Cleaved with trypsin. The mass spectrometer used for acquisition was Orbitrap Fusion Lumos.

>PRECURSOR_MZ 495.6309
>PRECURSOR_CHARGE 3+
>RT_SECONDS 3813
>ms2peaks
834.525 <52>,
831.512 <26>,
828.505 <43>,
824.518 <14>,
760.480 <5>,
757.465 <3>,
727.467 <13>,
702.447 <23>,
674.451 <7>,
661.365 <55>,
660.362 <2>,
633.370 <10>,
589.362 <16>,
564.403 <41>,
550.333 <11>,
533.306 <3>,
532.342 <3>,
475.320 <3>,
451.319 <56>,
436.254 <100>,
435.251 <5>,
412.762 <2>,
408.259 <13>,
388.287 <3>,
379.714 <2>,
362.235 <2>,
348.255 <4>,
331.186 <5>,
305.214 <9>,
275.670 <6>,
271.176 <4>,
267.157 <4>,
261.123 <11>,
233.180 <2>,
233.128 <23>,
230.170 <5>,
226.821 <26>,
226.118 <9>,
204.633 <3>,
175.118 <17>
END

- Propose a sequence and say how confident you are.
  (+304.21)-MPQPYIK(+304.21)
Assignment confidence: 99%

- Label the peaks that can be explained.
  {"internal PQ": 226.12, "internal PY-CO": 233.13, "internal PY": 261.12, "whole tag": 305.21, "a1": 408.26, "y4^2": 412.76, "b1": 436.25, "y1": 451.32, "b2": 533.31, "y2": 564.40, "a3": 633.37, "b3": 661.37, "y3": 727.47, "y4": 824.52}